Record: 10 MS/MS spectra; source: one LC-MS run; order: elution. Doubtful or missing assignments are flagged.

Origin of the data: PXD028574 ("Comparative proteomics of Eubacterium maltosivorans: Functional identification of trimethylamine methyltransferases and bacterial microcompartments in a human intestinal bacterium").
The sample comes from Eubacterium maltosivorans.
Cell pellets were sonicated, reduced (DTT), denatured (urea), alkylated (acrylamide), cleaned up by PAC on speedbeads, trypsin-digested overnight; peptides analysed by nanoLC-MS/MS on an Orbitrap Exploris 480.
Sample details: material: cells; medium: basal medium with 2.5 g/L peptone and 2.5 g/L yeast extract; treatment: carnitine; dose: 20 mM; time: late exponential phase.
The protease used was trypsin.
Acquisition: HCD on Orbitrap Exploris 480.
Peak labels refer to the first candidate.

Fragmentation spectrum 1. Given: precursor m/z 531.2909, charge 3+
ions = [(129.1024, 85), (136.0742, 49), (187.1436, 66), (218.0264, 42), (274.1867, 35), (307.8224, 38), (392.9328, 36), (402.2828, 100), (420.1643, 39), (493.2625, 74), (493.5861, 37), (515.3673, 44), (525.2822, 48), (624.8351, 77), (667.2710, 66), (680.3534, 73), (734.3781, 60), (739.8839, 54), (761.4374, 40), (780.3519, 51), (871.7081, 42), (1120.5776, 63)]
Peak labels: 402.2828 is y3, 624.8351 is y10 2+, 493.2625 is y12 3+, 680.3534 is y11-NH3 2+, 187.1436 is a2, 1120.5776 is y9, 525.2822 is parent-NH3 3+, 515.3673 is y4, 761.4374 is y6, 274.1867 is y2
Best hit: LTQKTEEDMIKVR isolated at M+1 (0.99)
PTMs: none | Source protein: DNA-directed RNA polymerase subunit alpha (rpoA, A0A4P9CA72) | Position in protein: 277-289

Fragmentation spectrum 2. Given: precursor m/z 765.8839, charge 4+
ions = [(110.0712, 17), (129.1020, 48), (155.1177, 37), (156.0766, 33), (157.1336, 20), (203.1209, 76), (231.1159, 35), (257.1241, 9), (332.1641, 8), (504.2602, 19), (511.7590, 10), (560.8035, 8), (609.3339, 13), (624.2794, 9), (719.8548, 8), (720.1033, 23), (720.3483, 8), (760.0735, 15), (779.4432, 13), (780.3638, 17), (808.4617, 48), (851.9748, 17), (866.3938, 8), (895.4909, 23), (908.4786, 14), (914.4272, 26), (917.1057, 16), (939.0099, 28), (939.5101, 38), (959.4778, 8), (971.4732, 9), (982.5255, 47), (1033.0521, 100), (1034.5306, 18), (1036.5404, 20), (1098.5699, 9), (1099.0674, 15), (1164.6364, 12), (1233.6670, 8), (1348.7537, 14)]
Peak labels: 156.0766 is y1, 914.4272 is y17 2+, 720.1033 is y26 4+ 13C, 157.1336 is a2, 504.2602 is b9 2+, 780.3638 is y7, 110.0712 is imm H, 908.4786 is y8, 511.7590 is y9 2+, 257.1241 is y2, 624.2794 is y5, 720.3483 is y26 4+ 13C2, 560.8035 is b10 2+, 959.4778 is y26 3+, 719.8548 is y26 4+, 1233.6670 is b11
Best hit: AIKELDEAHILPHGGDQVN(deam)NKGVYGFTH (0.50); or AIKELDEAHILPHGGDQ(deam)VNNKGVYGFTH (0.15); or AIKELDEAHILPHGGDQVNN(deam)KGVYGFTH (0.15)
Localization is not certain.
Source protein: Glutamate decarboxylase (CPZ25_017700, A0A4P9CDW7) | Position in protein: 445-472

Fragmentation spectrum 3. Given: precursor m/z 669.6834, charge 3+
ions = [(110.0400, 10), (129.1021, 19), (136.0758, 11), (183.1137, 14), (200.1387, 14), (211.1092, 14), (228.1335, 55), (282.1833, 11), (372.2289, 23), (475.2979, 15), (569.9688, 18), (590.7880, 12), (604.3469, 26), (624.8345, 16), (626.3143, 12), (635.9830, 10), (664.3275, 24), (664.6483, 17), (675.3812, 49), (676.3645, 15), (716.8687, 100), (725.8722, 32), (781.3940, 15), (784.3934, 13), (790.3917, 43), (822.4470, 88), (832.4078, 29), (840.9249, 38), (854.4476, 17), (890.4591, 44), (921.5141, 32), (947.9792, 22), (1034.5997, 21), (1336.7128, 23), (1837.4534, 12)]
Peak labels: 822.4470 is y7, 228.1335 is b2, 675.3812 is y6, 890.4591 is y15 2+, 840.9249 is y14 2+, 921.5141 is y8, 832.4078 is y14-NH3 2+, 604.3469 is y5, 1336.7128 is y11, 1034.5997 is y9, 129.1021 is y1-H2O, 475.2979 is y4, 211.1092 is b2-NH3, 200.1387 is a2
Best hit: INVNTEC(pam)QLVFAEATRK (0.70)

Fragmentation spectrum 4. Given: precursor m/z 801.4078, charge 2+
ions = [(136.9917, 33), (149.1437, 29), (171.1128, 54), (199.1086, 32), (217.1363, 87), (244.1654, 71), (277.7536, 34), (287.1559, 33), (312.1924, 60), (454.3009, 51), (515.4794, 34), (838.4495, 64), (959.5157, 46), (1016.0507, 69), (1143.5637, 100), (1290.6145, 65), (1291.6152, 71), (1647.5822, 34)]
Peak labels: 1143.5637 is y11, 244.1654 is y2, 1291.6152 is y12 13C, 1290.6145 is y12, 312.1924 is b3, 171.1128 is a2, 454.3009 is y4, 199.1086 is b2
Best hit: TPIFGTEASDEPLPK (0.90)
PTMs: none | Source protein: Glutamate decarboxylase (CPZ25_017700, A0A4P9CDW7) | Position in protein: 17-31

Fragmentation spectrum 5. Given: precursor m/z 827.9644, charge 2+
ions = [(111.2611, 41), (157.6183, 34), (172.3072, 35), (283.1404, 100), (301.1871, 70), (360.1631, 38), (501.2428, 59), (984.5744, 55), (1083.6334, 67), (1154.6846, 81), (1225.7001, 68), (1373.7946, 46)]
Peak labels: 283.1404 is b3, 1154.6846 is y11, 301.1871 is y3, 1225.7001 is y12, 1083.6334 is y10, 501.2428 is b5, 984.5744 is y9
Best hit: PGQFAAVEKVDIVGPK (0.90)
PTMs: none | Source protein: Phosphate propanoyltransferase (CPZ25_020025, A0A4P9CCT2) | Position in protein: 40-55

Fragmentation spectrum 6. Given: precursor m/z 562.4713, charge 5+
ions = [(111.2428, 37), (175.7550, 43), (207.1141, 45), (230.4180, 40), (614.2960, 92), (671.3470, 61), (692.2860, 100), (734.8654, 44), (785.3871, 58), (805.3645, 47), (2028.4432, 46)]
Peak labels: 692.2860 is b6, 614.2960 is y10 2+, 785.3871 is y13 2+, 805.3645 is b7, 734.8654 is y12 2+
Best hit: KEGFDDIAESFTQIC(pam)VAEKAHENR (0.35)

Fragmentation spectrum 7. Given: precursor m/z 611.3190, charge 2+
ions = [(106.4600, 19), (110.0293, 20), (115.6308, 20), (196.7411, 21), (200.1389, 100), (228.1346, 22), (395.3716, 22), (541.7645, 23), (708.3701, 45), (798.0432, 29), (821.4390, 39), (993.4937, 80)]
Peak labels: 200.1389 is a2, 993.4937 is y9, 708.3701 is y6, 821.4390 is y7, 228.1346 is b2
Best hit: NIGDIGEFLSR isolated at M+1 (0.90)
PTMs: none | Source protein: ATP phosphoribosyltransferase regulatory subunit (hisZ, A0A4V1GM46) | Position in protein: 190-200

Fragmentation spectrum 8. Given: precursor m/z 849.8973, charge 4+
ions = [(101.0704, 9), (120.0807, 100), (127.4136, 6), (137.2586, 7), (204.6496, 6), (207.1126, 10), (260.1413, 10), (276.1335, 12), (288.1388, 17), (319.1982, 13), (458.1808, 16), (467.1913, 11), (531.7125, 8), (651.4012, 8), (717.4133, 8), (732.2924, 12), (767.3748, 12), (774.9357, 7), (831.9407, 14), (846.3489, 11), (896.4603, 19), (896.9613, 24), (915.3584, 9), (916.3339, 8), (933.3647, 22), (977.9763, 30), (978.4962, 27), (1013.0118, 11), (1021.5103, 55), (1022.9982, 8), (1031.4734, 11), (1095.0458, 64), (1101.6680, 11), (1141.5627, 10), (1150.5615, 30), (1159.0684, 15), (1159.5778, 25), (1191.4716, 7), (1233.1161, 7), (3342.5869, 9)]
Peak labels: 120.0807 is imm F, 1095.0458 is y19 2+, 1021.5103 is y18 2+, 1150.5615 is y20-NH3 2+, 1159.5778 is y20 2+ 13C, 896.9613 is y16 2+ 13C, 933.3647 is b8, 896.4603 is y16 2+, 288.1388 is b2, 1159.0684 is y20 2+, 831.9407 is y15 2+, 319.1982 is y3, 732.2924 is b6, 276.1335 is int. FQ, 1013.0118 is y18-NH3 2+, 1101.6680 is y10, 260.1413 is a2, 101.0704 is imm Q, 915.3584 is b8-H2O, 651.4012 is y12 2+, 916.3339 is b8-NH3, 1191.4716 is b10-NH3
Best hit: LC(pam)EEGENSFQFSYEDDMSIKDKINAIATK (0.40)

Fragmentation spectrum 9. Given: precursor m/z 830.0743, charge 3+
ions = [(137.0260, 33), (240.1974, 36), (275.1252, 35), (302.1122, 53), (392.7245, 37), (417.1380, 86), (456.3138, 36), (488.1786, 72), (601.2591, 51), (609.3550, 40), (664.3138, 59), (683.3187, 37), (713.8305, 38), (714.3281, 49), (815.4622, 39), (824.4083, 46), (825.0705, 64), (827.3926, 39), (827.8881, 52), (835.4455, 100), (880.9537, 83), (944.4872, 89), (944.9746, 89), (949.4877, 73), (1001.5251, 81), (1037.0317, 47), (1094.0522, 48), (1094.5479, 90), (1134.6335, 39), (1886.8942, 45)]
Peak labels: 835.4455 is y7, 1094.5479 is y19 2+ 13C, 944.4872 is y16 2+, 417.1380 is b3, 949.4877 is y8, 488.1786 is b4, 302.1122 is b2, 827.8881 is b14 2+ 13C, 601.2591 is b5, 714.3281 is b12 2+ 13C, 1094.0522 is y19 2+, 824.4083 is parent-NH3 3+, 609.3550 is y5, 827.3926 is b14 2+, 713.8305 is b12 2+
Best hit: DWDAIQAFRDHALNPEHPVTR (0.90)
PTMs: none | Source protein: Pyruvate:ferredoxin oxidoreductase (nifJ, A0A4P9C5U9) | Position in protein: 196-216

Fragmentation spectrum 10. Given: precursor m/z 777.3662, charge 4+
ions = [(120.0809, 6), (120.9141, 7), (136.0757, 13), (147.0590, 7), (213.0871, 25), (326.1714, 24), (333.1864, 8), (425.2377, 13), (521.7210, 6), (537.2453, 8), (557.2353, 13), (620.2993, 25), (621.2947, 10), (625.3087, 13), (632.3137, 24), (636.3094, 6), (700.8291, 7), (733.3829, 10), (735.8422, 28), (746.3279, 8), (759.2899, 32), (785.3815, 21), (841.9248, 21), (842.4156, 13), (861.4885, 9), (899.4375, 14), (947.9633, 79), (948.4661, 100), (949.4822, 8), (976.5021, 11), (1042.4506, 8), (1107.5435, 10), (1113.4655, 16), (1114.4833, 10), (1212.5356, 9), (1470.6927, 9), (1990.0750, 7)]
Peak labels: 948.4661 is y17 2+ 13C, 947.9633 is y17 2+, 735.8422 is y13 2+, 213.0871 is int. PD, 620.2993 is y6, 326.1714 is y9 3+, 632.3137 is y17 3+, 841.9248 is y15 2+, 785.3815 is y14 2+, 1113.4655 is b9, 899.4375 is y16 2+, 425.2377 is int. VPDI, 136.0757 is imm Y, 557.2353 is b9 2+, 976.5021 is y9, 1107.5435 is y10, 1114.4833 is b19-H2O 2+, 733.3829 is y7, 1212.5356 is b10, 861.4885 is y8, 1470.6927 is y13, 333.1864 is y3, 746.3279 is b6-H2O, 521.7210 is b8 2+, 120.0809 is imm F
Best hit: EAC(pam)NKFYDAVPDIVAEYMDKISAETGR (0.70)